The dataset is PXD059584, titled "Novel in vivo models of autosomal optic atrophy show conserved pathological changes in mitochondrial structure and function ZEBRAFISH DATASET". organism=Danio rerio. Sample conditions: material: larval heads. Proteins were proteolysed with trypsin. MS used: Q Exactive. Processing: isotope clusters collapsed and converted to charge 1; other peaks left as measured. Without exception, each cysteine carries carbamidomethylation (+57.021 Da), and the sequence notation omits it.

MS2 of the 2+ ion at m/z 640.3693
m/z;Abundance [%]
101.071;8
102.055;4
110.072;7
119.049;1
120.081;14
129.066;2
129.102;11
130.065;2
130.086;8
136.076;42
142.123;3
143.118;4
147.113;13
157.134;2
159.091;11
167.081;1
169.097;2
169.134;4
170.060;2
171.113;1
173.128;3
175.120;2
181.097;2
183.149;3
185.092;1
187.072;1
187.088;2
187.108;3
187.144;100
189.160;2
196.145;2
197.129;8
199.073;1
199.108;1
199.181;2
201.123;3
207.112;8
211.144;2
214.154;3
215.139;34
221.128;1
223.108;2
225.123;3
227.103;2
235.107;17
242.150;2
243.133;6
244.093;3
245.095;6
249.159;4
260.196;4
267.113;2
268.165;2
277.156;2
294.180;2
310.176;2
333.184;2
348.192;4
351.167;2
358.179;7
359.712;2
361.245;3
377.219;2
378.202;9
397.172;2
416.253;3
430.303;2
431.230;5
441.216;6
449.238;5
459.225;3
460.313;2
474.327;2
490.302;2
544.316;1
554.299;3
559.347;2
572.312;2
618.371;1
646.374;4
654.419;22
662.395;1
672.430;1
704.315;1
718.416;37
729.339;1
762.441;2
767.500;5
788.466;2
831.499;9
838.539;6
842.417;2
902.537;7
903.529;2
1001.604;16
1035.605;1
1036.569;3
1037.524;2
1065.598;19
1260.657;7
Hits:
1. TIYALPM(ox)LTIK 99%
Modifications: oxidation on M7
Elemental formula: C60H102N12O16S
Share of listed intensity explained: 71%
Bonds covered: 8 of 10
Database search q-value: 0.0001
Peak labels:
129.102  y1-H2O
130.086  y1-NH3
136.076  immonium Y
147.113  y1
183.149  internal-LP-CO
187.144  a2
197.129  b2-H2O
207.112  internal-YA-CO
211.144  internal-LP
215.139  b2
235.107  internal-YA
245.095  internal-PM(ox)
249.159  internal-IY-CO
260.196  y2
277.156  internal-IY
348.192  internal-IYA
358.179  internal-LPM(ox)
359.712  y6++
361.245  y3
378.202  b3
416.253  y7++
431.230  b4-H2O
449.238  b4
459.225  internal-PM(ox)LT
474.327  y4
544.316  b5-H2O
572.312  internal-PM(ox)LTI
654.419  y6-CH4SO
718.416  y6
767.500  y7-CH4SO
831.499  y7
838.539  y8-CH4SO
902.537  y8
1001.604  y9-CH4SO
1065.598  y9